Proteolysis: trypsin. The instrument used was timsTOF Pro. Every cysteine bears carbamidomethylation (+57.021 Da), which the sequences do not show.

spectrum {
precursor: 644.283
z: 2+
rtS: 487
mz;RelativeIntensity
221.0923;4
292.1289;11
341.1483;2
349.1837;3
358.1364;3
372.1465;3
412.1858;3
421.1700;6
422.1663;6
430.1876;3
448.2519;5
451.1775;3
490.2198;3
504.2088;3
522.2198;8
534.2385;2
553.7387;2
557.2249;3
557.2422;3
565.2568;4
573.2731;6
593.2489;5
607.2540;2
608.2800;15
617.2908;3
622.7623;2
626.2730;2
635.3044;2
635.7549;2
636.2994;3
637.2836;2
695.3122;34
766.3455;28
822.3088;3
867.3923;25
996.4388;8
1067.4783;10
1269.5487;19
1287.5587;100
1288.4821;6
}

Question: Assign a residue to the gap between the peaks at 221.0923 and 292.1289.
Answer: With a residue mass of 71.0371, alanine (A) matches the gap of 71.0366.

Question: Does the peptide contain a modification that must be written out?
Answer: No, none to report.

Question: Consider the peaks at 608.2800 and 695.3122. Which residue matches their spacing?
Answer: The residue matching the gap of 87.0322 is serine (S), residue mass 87.0320.

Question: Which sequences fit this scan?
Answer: {"YGAETASCVSSR": "confident, 99%"}

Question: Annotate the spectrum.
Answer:
b2: 221.0923
b3: 292.1289
y3: 349.1837
b4: 421.1700
y4: 448.2519
y9-NH3++: 490.2198
b5-H2O: 504.2088
b5: 522.2198
y10++: 534.2385
y11-H2O++: 553.7387
a6: 565.2568
b6: 593.2489
y5: 608.2800
y6: 695.3122
y7: 766.3455
b8-H2O: 822.3088
y8: 867.3923
y9: 996.4388
y10: 1067.4783
parent: 1287.5587

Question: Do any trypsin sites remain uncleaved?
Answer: There are none.

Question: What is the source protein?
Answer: Glycoside hydrolase family 2 sugar binding (Amuc_0290, B2UMS6), residues 645 to 656.